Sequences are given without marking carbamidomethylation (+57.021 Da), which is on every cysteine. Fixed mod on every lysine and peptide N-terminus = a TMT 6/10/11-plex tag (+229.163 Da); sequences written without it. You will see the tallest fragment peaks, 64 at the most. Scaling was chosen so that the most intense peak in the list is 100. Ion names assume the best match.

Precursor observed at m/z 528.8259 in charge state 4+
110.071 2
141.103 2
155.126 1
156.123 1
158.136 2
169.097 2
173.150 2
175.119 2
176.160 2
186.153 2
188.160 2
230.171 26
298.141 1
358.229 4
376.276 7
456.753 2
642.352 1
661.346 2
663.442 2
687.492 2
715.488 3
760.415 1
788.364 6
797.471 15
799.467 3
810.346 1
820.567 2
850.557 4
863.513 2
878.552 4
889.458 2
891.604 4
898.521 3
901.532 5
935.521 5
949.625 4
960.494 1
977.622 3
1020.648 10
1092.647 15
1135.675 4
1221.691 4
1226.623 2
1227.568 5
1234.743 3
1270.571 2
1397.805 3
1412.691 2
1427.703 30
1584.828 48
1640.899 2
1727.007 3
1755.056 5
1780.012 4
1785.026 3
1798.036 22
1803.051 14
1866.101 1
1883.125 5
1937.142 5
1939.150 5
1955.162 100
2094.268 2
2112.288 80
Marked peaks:
- 230.171: whole tag
- 358.229: b1
- 376.276: y1
- 687.492: a2
- 715.488: b2
- 820.567: y3
- 1397.805: y8
- 1755.056: y9
- 2112.288: precursor
Likeliest peptide: QKM[+15.9949]STLEKSK [0.90]
Modified residues: oxidation on M3
Calculated mass: 2111.2796 Da
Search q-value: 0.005
Neutral mass: 2111.274 Da
Stretches of unproven order: M3-E7, K8-S9

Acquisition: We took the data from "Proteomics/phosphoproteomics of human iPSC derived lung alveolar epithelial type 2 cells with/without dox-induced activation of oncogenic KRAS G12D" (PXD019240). Source organism: Homo sapiens. Sample details: strain: iPSC line with NKX2-1 GFP and SFTPC tdTomato reporters; material: iPSC-derived alveolar epithelial type 2 cells; genotype: doxycycline-inducible KRAS G12D in AAVS1; extract: whole proteome; tmt mix: doxycycline vs vehicle. The proteins underwent trypsin digestion. The instrument was Q Exactive HF-X. Fragment peaks have been charge-reduced to 1+ wherever their charge could be determined.